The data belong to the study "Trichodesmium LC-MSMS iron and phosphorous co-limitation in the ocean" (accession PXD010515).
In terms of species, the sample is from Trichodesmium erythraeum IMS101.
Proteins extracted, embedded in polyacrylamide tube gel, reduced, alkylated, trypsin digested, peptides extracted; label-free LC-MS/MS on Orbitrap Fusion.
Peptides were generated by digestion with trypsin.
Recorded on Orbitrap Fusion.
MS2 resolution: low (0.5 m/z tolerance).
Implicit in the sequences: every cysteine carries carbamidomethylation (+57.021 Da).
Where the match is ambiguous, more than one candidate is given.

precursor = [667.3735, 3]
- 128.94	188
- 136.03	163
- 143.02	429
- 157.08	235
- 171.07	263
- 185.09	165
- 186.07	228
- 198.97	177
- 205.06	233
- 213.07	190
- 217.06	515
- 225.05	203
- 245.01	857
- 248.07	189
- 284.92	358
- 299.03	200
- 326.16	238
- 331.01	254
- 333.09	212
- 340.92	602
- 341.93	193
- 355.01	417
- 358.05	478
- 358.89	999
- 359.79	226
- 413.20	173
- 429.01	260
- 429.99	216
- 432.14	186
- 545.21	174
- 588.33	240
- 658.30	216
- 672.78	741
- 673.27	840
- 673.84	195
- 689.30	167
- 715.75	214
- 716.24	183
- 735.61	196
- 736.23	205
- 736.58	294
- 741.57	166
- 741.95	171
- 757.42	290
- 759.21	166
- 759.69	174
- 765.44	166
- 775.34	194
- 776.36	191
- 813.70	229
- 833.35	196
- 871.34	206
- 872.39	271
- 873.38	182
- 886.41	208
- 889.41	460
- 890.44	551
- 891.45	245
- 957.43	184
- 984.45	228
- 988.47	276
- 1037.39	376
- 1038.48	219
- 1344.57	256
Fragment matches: a2 = 217.06; b2 = 245.01; y2 = 248.07; b3 = 358.05; y6 = 588.33; y14++ = 673.27; y7 = 689.30; b15++ = 735.61; y16++ = 765.44; y8 = 776.36; y9 = 833.35; y10-H2O = 872.39; y10-H2O 13C = 873.38; y10 = 890.44; y10 13C = 891.45; y11 = 1037.39; y11 13C = 1038.48; y14 = 1344.57
First choice: DELIGKPPIFGGSTGGLLTK
Match confidence: firm, 99%
Modifications: none; Calculated monoisotopic mass: 1999.0990 Da; Precursor error: -0.2 ppm; Explained intensity: 33%; Bonds covered: 12 of 19; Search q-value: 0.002; Protein: Photosystem I reaction center subunit II (Tery_3791, Q10Y37); Precursor neutral mass: 1999.099 Da; Order not shown by the fragments: D1-E2, G5-K6, P7-I9, G16-L18, T19-K20